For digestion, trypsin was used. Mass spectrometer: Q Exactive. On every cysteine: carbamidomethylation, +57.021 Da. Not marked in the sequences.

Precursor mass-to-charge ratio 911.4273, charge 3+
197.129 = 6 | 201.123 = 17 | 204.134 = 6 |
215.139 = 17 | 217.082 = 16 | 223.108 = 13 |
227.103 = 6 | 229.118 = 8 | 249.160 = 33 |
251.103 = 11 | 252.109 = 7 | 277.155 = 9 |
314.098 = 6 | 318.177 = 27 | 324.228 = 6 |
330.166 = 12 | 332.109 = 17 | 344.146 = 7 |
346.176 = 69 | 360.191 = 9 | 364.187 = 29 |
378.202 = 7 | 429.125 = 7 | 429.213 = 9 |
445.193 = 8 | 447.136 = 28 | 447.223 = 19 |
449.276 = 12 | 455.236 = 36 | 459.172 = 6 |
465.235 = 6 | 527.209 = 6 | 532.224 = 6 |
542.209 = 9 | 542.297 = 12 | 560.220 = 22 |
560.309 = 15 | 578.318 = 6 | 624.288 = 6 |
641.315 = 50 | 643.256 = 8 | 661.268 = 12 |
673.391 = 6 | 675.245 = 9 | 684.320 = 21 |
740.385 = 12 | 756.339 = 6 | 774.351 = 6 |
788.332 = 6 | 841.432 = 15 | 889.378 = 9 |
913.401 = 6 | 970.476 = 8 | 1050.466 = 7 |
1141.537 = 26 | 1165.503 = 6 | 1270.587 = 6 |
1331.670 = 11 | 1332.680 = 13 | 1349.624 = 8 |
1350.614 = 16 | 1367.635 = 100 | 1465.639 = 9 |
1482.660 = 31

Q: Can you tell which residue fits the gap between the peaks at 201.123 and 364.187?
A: The peaks are 163.064 apart, matching tyrosine (Y) with residue mass 163.063.

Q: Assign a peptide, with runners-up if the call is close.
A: LSYITLDTDDIDPEGNETVWHNGK
Confidence: almost certain

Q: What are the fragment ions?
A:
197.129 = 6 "internal-IT-H2O" | 201.123 = 17 "b2" | 204.134 = 6 "y2" |
215.139 = 17 "internal-IT" | 217.082 = 16 "internal-DT" | 223.108 = 13 "internal-SY-CO" |
227.103 = 6 "internal-PE" | 229.118 = 8 "internal-LD" | 249.160 = 33 "internal-YI-CO" |
251.103 = 11 "internal-SY" | 252.109 = 7 "internal-HN" | 277.155 = 9 "internal-YI" |
314.098 = 6 "internal-DTD-H2O" | 318.177 = 27 "y3" | 324.228 = 6 "none" |
330.166 = 12 "internal-TLD" | 332.109 = 17 "internal-DTD" | 344.146 = 7 "internal-DDI" |
346.176 = 69 "b3-H2O" | 360.191 = 9 "internal-YIT-H2O" | 364.187 = 29 "b3" |
378.202 = 7 "internal-YIT" | 429.125 = 7 "none" | 429.213 = 9 "none" |
445.193 = 8 "internal-LDTD" | 447.136 = 28 "internal-DTDD" | 447.223 = 19 "none" |
449.276 = 12 "none" | 455.236 = 36 "y4" | 459.172 = 6 "internal-DDID" |
465.235 = 6 "internal-SYIT" | 527.209 = 6 "internal-PEGNE" | 532.224 = 6 "none" |
542.209 = 9 "none" | 542.297 = 12 "none" | 560.220 = 22 "none" |
560.309 = 15 "b5-H2O" | 578.318 = 6 "b5" | 624.288 = 6 "y5-NH3" |
641.315 = 50 "y5" | 643.256 = 8 "none" | 661.268 = 12 "none" |
673.391 = 6 "b6-H2O" | 675.245 = 9 "none" | 684.320 = 21 "y12²⁺" |
740.385 = 12 "y6" | 756.339 = 6 "none" | 774.351 = 6 "none" |
788.332 = 6 "none" | 841.432 = 15 "y7" | 889.378 = 9 "none" |
913.401 = 6 "y16²⁺" | 970.476 = 8 "y8" | 1050.466 = 7 "none" |
1141.537 = 26 "y10" | 1165.503 = 6 "none" | 1270.587 = 6 "y11" |
1331.670 = 11 "none" | 1332.680 = 13 "none" | 1349.624 = 8 "y12-H2O" |
1350.614 = 16 "y12-NH3" | 1367.635 = 100 "y12" | 1465.639 = 9 "y13-NH3" |
1482.660 = 31 "y13"

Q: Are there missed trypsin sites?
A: None present.